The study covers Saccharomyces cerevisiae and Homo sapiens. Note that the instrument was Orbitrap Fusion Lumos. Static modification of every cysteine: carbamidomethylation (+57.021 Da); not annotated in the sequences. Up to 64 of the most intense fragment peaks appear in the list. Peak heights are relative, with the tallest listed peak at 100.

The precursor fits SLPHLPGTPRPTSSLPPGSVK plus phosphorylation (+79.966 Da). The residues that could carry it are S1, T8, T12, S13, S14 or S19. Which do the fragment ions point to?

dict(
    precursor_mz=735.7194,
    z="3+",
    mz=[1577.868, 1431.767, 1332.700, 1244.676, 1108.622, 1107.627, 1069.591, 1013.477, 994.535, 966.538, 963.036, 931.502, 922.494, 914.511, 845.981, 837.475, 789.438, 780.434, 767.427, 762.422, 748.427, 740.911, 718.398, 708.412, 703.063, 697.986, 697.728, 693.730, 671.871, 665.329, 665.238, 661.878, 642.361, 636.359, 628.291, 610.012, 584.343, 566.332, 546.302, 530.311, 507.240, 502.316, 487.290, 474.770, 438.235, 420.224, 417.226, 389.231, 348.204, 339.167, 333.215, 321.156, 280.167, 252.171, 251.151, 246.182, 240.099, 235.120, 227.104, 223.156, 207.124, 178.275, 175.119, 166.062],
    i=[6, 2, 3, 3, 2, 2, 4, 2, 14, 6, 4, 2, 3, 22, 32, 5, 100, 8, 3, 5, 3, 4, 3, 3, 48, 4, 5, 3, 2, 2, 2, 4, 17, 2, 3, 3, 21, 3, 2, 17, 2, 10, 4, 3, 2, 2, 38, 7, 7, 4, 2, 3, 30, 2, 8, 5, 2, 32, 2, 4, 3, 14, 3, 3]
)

The modification is assigned to S1: S[+79.9663]LPHLPGTPRPTSSLPPGSVK. S1, not T8, is consistent with y16++ at 789.438, y17++ at 845.981 and y18++ at 914.511. S1 accounts for y16++ at 789.438, y17++ at 845.981 and y18++ at 914.511, which T12 cannot do. S1, not S13, is consistent with y16++ at 789.438, y17++ at 845.981 and y18++ at 914.511.

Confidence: very high
Peak assignments:
207.124 int(PH-CO)
223.156 int(HL-CO)
235.120 int(PH)
246.182 y2
251.151 int(HL)
280.167 b3-H3PO4
333.215 y3
339.167 int(PPGS)
348.204 int(LPH)
417.226 b4-H3PO4
438.235 int(PPGSV)
487.290 y5
530.311 b5-H3PO4
566.332 y6-H2O
584.343 y6
610.012 y18+++
628.291 b5
642.361 y19+++
661.878 y13++
703.063 precursor-H3PO4+++
740.911 y15++
762.422 b15-H3PO4++
767.427 y8-NH3
780.434 y16-H2O++
789.438 y16++
837.475 y17-NH3++
845.981 y17++
914.511 y18++
931.502 b19-H3PO4++
963.036 y19++
1069.591 y11
1577.868 y16